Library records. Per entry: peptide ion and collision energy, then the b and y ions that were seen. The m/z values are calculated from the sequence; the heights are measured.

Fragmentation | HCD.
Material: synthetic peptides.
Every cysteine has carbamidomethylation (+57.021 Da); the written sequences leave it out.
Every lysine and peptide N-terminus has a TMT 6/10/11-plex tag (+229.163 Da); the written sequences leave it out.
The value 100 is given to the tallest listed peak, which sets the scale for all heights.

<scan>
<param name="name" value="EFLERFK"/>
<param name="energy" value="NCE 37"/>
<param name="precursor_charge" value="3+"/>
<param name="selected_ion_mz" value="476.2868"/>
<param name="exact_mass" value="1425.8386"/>
<mzs>506.281 523.344 376.276 619.365 359.213 340.226 534.824 748.408 452.758 461.290 262.176 404.748 1051.577 679.445 1068.640 808.488 921.572</mzs>
<intensities>100 88 69 64 49 43 43 38 30 7 5 4 3 2 2 1 1</intensities>
<label>"b2" "y2" "y1" "b3" "b1" "y3++" "y6++" "b4" "b5++" "y5++" "y2++" "y4++" "b6" "y3" "y6" "y4" "y5"</label>
</scan>

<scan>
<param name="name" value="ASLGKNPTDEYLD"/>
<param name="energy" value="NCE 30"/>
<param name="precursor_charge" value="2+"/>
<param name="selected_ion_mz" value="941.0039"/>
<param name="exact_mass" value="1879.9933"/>
<mzs>671.890 817.943 736.411 874.485 515.326 301.207 614.377 1029.646 501.323 388.239 852.362 915.603 1380.684 247.129 558.345 563.853 1580.801 966.405 1342.773 1493.769</mzs>
<intensities>100 79 62 56 20 11 11 10 9 6 5 5 3 2 2 2 2 1 1 1</intensities>
<label>"b9++" "b11++" "b10++" "b12++" "b6++" "b1" "b8++" "b6" "b3" "b2" "y7" "b5" "y10" "y2" "b4" "b7++" "y12" "y8" "b9" "y11"</label>
</scan>

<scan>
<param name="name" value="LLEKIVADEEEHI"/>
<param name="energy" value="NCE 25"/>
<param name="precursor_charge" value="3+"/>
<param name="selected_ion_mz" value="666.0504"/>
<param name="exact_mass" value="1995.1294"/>
<mzs>864.495 799.974 670.931 269.161 398.203 735.453 577.899 656.289 528.365 706.385 527.246 585.381 827.448 842.353 933.025 941.421 343.254 471.823</mzs>
<intensities>100 40 38 37 17 13 12 12 8 5 3 3 3 3 3 3 2 2</intensities>
<label>"b11++" "b10++" "b8++" "y2" "y3" "b9++" "b6++" "y5" "b5++" "y10++" "y4" "b3" "y12++" "y7" "b12++" "y8" "b1" "b4++"</label>
</scan>

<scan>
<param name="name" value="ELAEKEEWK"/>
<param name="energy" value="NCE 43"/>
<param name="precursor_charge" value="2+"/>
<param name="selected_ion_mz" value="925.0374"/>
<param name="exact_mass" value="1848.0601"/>
<mzs>359.213 376.276 472.297 562.355 543.334 672.377 691.398 820.440 689.393 1029.635 1158.677 1287.720 579.842 745.935 1177.698 1306.741</mzs>
<intensities>100 57 51 41 37 31 17 16 15 15 13 10 6 4 4 3</intensities>
<label>"b1" "y1" "b2" "y2" "b3" "b4" "y3" "y4" "y7++" "b5" "b6" "b7" "b6++" "y8++" "y5" "y6"</label>
</scan>

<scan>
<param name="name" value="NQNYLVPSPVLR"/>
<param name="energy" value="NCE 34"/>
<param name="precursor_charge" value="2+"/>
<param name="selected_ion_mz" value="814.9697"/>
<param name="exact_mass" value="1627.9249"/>
<mzs>668.409 961.530 862.462 175.119 344.213 749.378 586.315 472.272 767.477 880.561 1157.668 484.324 1043.625 1285.726 1145.615 288.203 571.356 1341.736</mzs>
<intensities>100 97 84 79 55 51 37 31 31 28 20 17 16 14 11 8 6 3</intensities>
<label>"y6" "b6" "b5" "y1" "b1" "b4" "b3" "b2" "y7" "y8" "y10" "y4" "y9" "y11" "b8" "y2" "y5" "b10"</label>
</scan>

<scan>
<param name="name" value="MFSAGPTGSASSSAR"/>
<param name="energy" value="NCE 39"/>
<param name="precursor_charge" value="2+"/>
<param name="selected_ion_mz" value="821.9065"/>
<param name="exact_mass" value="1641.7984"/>
<mzs>361.211 595.311 175.119 508.279 977.465 723.370 1282.602 666.348 1135.534 920.443 1048.502 978.492 1136.561 921.470 1065.524 722.343 665.321 578.289 420.220 507.252 823.390 246.156 1223.593 489.236 524.755</mzs>
<intensities>100 52 51 51 49 48 45 43 38 30 25 21 18 15 13 12 11 10 9 9 8 7 5 4 4</intensities>
<label>"b1" "b3" "y1" "b2" "y11" "b5" "y14" "b4" "y13" "y10" "y12" "b8" "b10" "b7" "b9" "y8" "y7" "y6" "y4" "y5" "y9" "y2" "b11" "y11++" "y12++"</label>
</scan>